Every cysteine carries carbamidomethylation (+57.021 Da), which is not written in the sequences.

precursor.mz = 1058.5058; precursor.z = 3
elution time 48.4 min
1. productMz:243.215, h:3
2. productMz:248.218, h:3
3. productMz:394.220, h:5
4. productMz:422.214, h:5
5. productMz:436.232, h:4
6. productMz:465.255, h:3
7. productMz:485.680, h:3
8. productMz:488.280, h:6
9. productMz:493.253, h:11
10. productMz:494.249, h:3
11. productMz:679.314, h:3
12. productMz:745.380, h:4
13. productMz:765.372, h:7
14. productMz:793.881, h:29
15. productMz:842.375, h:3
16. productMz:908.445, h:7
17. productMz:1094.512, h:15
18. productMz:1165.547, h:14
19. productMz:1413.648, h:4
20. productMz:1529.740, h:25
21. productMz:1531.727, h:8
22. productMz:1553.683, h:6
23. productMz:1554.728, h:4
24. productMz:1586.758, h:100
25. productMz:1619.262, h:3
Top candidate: no reliable match
Neutral mass: 3172.496 Da

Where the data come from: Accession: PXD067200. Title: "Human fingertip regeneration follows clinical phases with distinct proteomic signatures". The sample material stems from Homo sapiens. Conditions of this sample: material: wound fluid; clinical group: fingertip amputation wound; treatment: silicone finger cap. Cleavage enzyme: trypsin. Which instrument? Q Exactive HF.